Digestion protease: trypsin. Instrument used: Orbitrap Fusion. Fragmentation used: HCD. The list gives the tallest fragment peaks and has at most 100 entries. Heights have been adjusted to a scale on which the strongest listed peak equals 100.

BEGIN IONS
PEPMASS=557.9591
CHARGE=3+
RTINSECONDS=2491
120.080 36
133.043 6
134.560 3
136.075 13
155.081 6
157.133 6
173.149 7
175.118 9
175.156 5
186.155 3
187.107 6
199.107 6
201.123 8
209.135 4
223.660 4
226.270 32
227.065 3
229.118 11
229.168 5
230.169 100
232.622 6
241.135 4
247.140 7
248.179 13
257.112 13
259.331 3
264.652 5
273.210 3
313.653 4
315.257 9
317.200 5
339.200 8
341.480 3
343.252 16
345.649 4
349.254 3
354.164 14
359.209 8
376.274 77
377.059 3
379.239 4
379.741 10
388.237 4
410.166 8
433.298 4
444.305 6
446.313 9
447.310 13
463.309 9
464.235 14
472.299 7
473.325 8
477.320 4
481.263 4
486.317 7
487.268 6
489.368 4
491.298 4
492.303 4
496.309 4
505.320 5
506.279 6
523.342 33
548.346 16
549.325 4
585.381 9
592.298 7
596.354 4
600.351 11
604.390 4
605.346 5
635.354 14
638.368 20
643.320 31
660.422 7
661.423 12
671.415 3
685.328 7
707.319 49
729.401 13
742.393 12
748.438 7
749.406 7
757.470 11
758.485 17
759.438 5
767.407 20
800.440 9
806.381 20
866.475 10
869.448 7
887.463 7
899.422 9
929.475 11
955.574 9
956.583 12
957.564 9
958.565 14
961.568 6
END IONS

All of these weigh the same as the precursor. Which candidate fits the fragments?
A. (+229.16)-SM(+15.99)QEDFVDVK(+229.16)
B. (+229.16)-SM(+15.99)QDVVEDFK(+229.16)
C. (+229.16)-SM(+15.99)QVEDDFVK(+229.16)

Candidate B: (+229.16)-SM(+15.99)QDVVEDFK(+229.16).

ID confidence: confident
Peak assignments: Imm-F (120.080) | whole tag (230.169) | b1 (317.200) | y1 (376.274) | b2 (464.235) | y2 (523.342) | b3 (592.298) | y3 (638.368) | b4-CH4SO (643.320) | b4 (707.319) | b5-CH4SO (742.393) | y4-H2O (749.406) | y4 (767.407) | b5 (806.381) | y5 (866.475)